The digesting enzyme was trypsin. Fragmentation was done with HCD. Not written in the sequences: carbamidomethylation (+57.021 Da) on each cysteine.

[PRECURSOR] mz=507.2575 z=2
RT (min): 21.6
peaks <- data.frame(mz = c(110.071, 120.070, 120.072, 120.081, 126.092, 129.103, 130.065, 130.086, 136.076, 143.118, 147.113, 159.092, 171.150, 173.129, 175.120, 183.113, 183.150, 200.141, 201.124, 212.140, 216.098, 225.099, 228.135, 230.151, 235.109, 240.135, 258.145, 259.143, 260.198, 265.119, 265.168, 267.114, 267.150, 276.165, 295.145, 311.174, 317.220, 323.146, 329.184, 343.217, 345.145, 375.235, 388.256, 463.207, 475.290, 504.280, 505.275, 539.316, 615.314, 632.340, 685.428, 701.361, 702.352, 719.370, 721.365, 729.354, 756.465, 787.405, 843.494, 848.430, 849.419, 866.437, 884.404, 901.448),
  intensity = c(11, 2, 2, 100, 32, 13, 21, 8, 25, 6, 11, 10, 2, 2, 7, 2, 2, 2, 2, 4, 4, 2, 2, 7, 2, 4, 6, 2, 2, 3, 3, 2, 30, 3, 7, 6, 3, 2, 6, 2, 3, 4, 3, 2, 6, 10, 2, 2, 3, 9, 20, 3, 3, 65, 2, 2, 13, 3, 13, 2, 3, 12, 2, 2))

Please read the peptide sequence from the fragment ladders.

The precursor at m/z 507.2575 with charge 2+ has a neutral mass of 1012.500 Da.

The y-ion series, read from the C-terminus, with a start of 19.018 (water plus a proton):
y1 175.120: +156.102 = R
y2 276.165: +101.045 = T
y3 375.235: +99.070 = V
y4 504.280: +129.045 = E
y5 632.340: +128.060 = Q
y6 719.370: +87.030 = S
y7 866.437: +147.067 = F
Gap from the last y ion to MH+: 147.07 = F

With a calculated mass of 1012.498 Da, FFSQEVTR is the matched peptide.

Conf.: confident
Assignments: 175.120 = y(1), 276.165 = y(2), 375.235 = y(3), 504.280 = y(4), 632.340 = y(5), 719.370 = y(6), 866.437 = y(7), 295.145 = b(2), 259.143 = y(2)-NH3, 615.314 = y(5)-NH3, 701.361 = y(6)-H2O, 702.352 = y(6)-NH3, 848.430 = y(7)-H2O, 849.419 = y(7)-NH3, 267.150 = a(2), 173.129 = internal VT-CO, 183.113 = internal VT-H2O, 201.124 = internal VT, 216.098 = internal SQ, 235.109 = internal FS, 345.145 = internal SQE, 120.081 = Imm-F